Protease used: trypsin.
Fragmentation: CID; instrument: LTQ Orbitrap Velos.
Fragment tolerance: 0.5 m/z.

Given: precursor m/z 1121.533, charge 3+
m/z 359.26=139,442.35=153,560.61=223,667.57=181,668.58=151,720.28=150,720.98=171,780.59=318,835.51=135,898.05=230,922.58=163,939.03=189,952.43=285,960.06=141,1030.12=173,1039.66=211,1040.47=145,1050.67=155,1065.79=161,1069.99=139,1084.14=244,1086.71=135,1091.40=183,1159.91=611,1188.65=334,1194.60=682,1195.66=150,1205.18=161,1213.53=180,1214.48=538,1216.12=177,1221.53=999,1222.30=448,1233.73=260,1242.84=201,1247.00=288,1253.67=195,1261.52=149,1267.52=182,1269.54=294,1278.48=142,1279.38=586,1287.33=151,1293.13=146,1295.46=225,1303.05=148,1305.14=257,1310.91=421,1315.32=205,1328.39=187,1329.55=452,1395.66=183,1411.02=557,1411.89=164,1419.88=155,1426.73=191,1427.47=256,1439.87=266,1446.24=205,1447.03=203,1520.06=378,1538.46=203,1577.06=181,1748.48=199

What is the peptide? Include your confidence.
1) LPNFAYTDPDVFEAIDDGEWDGDLPKPGIR (confidence 99%)

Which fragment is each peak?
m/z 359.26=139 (?),442.35=153 (y4),560.61=223 (?),667.57=181 (y6),668.58=151 (?),720.28=150 (?),720.98=171 (?),780.59=318 (y7),835.51=135 (y15(2+)),898.05=230 (?),922.58=163 (b8),939.03=189 (?),952.43=285 (y9),960.06=141 (?),1030.12=173 (?),1039.66=211 (?),1040.47=145 (?),1050.67=155 (y10-NH3),1065.79=161 (y19(2+)),1069.99=139 (?),1084.14=244 (y29(3+)),1086.71=135 (?),1091.40=183 (?),1159.91=611 (?),1188.65=334 (?),1194.60=682 (?),1195.66=150 (?),1205.18=161 (?),1213.53=180 (?),1214.48=538 (?),1216.12=177 (?),1221.53=999 (y22(2+)),1222.30=448 (?),1233.73=260 (b11),1242.84=201 (?),1247.00=288 (?),1253.67=195 (y11),1261.52=149 (?),1267.52=182 (?),1269.54=294 (?),1278.48=142 (?),1279.38=586 (?),1287.33=151 (?),1293.13=146 (?),1295.46=225 (?),1303.05=148 (?),1305.14=257 (?),1310.91=421 (?),1315.32=205 (?),1328.39=187 (?),1329.55=452 (y24(2+)),1395.66=183 (?),1411.02=557 (y25(2+)),1411.89=164 (?),1419.88=155 (?),1426.73=191 (?),1427.47=256 (?),1439.87=266 (y13),1446.24=205 (y26(2+)),1447.03=203 (?),1520.06=378 (y27(2+)),1538.46=203 (b28(2+)),1577.06=181 (y28(2+)),1748.48=199 (?)

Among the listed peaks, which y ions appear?
y4, y6, y7, y9, y11, y13, y15, y19, y22, y24, y25, y26, y27, y28 and y29.